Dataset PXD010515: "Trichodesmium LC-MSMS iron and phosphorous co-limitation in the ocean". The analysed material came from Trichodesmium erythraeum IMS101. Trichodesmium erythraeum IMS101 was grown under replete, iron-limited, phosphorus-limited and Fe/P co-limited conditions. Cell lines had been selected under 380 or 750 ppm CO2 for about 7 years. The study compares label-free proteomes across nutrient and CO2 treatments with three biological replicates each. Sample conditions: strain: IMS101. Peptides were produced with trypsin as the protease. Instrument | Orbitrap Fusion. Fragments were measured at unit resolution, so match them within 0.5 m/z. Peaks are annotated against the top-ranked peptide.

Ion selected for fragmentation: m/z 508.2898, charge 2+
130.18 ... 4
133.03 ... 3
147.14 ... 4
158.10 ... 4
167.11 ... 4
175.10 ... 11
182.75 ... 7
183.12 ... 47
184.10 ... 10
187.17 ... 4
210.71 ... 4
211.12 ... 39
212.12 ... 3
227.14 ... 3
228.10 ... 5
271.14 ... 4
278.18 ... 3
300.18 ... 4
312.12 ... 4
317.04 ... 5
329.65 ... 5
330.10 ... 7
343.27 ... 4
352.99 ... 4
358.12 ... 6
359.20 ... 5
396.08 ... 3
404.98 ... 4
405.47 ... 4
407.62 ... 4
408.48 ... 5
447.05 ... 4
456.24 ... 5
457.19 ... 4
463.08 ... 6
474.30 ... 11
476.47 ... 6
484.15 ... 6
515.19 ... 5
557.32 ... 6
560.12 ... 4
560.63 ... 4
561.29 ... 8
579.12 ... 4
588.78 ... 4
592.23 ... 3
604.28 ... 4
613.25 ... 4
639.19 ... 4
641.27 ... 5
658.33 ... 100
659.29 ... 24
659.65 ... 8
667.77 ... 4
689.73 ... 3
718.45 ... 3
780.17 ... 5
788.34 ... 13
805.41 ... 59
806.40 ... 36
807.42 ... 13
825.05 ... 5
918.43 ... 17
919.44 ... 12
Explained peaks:
158.10,y1-NH3
175.10,y1
183.12,a2
211.12,b2
271.14,y2-NH3
358.12,b3
456.24,y3-H2O
474.30,y3
561.29,y4
641.27,y5-NH3
658.33,y5
659.29,y5 iso1
788.34,y6-NH3
805.41,y6
806.40,y6 iso1
918.43,y7
919.44,y7 iso1
Peptide call: PLFPSWLR
Certainty: 99%
Precursor error: -0.0 ppm | Intensity explained: 64% | Taxon: Trichodesmium erythraeum